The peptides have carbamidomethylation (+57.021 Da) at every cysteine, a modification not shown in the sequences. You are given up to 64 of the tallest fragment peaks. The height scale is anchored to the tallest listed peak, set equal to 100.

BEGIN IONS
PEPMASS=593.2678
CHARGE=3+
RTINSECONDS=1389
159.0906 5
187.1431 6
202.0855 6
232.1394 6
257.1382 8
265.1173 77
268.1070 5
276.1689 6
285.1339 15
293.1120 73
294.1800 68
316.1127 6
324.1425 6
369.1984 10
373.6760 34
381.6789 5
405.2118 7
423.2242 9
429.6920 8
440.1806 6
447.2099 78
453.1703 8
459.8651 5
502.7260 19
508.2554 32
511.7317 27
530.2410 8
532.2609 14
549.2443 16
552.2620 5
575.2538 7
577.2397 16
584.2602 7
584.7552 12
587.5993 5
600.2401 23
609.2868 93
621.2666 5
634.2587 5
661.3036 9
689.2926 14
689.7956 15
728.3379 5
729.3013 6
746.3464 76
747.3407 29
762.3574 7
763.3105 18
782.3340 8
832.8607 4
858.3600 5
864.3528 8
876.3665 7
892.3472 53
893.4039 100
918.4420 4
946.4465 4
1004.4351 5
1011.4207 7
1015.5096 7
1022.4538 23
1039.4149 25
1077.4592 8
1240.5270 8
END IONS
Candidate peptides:
  ITWHYGEETEYHGR - probable
Modified residues: none
Elemental formula: C80H108N22O25
Precursor mass error: -2.3 ppm
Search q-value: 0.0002
Protein's organism: Saccharomyces cerevisiae
Precursor neutral mass: 1776.782 Da
Residues whose order the peaks leave open: G6-E8, G13-R14
Labelled peaks: imm W (159.0906), a2 (187.1431), y2 (232.1394), y3 (369.1984), y6^2 (381.6789), y11^3 (459.8651), y4 (532.2609), p-17^3 (587.5993), y5 (661.3036), y11^2 (689.2926), y11^2 13C (689.7956), y6 (762.3574), y12^2 (782.3340), y13^2 (832.8607), y9 (1077.4592), y10 (1240.5270)

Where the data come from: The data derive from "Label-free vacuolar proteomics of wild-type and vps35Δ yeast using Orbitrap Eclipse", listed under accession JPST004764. The sample originates from Saccharomyces cerevisiae. Vacuole isolation from stationary-phase cells; digestion with the Preomics iST kit; label-free DDA on an Orbitrap Eclipse with FAIMS (-45/-65 V); Proteome Discoverer search against UniProt yeast, 1% FDR. Sample conditions: strain: BY4741; material: isolated vacuoles; genotype: vps35 deletion; time: stationary phase. The proteins had been digested by trypsin. How were the spectra acquired? On Orbitrap Eclipse, using HCD.